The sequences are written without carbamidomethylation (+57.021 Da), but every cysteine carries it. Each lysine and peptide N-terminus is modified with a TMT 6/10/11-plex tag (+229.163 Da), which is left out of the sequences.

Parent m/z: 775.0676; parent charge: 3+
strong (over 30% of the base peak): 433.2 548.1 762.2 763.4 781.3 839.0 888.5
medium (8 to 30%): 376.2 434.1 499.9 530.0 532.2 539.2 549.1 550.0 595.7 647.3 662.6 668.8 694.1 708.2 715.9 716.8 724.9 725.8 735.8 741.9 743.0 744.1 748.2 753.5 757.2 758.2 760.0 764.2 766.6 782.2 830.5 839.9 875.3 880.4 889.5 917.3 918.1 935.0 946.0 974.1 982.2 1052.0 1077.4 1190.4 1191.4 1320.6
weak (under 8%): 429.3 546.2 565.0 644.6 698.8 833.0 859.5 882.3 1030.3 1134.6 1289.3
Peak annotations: 376.2 = y1 +K; 433.2 = y2 +G; 548.1 = y3 +D; 762.2 = y5 +DV; 875.3 = y6 +I; 753.5 = y11^2; 546.2 = b4; 917.3 = b8; 1077.4 = b9 +C; 539.2 = b9^2; 1190.4 = b10 +I; 595.7 = b10^2; 724.9 = b12^2 +EE; 781.3 = b13^2 +I; 888.5 = b15^2 +DV; 946.0 = b16^2 +D; 715.9 = b12-H2O^2; 647.3 = y4 or b5; 839.0 = y13^2 or b14^2; 434.1 = y2 isotope; 549.1 = y3 isotope; 763.4 = y5 isotope; 918.1 = b8 isotope; 1191.4 = b10 isotope
First choice: SASATGNVCIEEIDVDGK, probability 99%
Molecular formula: C91[13C]8H165N23[15N]2O36S | Calculated monoisotopic mass: 2322.1779 Da | Precursor mass error: +1.3 ppm | Share of listed intensity explained: 57% | Bond coverage: 10 of 17 | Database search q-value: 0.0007 | Neutral mass: 2322.181 Da

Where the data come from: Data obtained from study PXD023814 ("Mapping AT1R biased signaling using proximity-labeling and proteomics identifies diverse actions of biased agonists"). Source organism: Homo sapiens. Sample details: material: cells (streptavidin-enriched proximity-labeled proteins); genotype: doxycycline-inducible AT1R-APEX overexpression; extract: biotin-streptavidin enrichment; method: TMT multiplexed labeling, Orbitrap. The sample was digested using trypsin. Fragmentation used: CID. Fragment masses are of low resolution, good to about 0.5 m/z.